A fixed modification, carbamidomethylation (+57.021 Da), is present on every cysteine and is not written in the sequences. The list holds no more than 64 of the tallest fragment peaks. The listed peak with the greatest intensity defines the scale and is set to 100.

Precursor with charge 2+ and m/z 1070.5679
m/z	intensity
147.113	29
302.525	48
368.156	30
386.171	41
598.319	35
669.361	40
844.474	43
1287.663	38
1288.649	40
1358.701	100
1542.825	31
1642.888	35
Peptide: AAGADIVAIAADAWGEADLVIK (confidence 90%)
Modified residues: none; Chemical formula: C96H154N24O31; Precursor mass error: +0.0 ppm; Matched intensity: 76%; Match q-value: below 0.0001; Residues whose order the peaks leave open: A1-D5, I6-V7, A11-W14, G15-I21
Fragment annotation:
1358.701 → y13
844.474 → y8
386.171 → b5
669.361 → b8
1287.663 → y12
598.319 → b7
1542.825 → y15
368.156 → b5-H2O
147.113 → y1

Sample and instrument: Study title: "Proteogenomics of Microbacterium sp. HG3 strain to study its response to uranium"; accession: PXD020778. Biological source: Microbacterium sp. Sample conditions: strain: HG3. The proteins underwent trypsin digestion. Acquired on Q Exactive HF.